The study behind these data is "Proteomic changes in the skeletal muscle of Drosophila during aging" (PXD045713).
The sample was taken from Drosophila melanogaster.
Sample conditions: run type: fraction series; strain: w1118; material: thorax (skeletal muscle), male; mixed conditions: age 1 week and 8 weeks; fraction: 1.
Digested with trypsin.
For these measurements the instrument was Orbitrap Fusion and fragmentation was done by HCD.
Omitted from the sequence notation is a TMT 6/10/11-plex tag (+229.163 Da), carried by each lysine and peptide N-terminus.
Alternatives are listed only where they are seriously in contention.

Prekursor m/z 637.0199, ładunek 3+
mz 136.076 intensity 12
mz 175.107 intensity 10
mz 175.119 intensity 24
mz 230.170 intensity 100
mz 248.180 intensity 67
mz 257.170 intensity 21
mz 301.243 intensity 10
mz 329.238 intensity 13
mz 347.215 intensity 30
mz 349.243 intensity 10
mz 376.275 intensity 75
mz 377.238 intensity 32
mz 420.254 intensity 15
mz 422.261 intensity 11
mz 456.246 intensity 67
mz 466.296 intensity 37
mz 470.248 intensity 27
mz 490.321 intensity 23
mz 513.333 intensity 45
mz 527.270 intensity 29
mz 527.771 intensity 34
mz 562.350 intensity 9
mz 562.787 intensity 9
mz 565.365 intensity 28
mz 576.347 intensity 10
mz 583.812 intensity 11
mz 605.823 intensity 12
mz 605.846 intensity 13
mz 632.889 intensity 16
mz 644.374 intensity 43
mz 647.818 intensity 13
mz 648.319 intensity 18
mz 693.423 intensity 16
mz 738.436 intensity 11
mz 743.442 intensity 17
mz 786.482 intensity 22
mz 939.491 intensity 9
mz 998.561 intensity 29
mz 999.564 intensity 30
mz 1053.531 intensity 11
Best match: VHVQMDNLVMHK
Estimated probability: 99%
Runners-up: nothing close
Monoisotopic mass: 1908.0479 Da
Mass error: -5.3 ppm
Share of listed intensity explained: 56%
Source protein: Titin (sls, Q9I7U4)
Residues: 9003-9014
Organism: Drosophila melanogaster
Order taken from the database: M5-D6
Assigned peaks:
230.170 intact tag
257.170 y2^2
301.243 a1
329.238 b1
347.215 b4^2
376.275 y1
420.254 y5-NH3^2
466.296 b2
470.248 b6^2
513.333 y2
527.270 b7^2
527.771 b7^2 iso1
565.365 b3
583.812 b8^2
644.374 y3
693.423 b4
743.442 y4
939.491 b6
1053.531 b7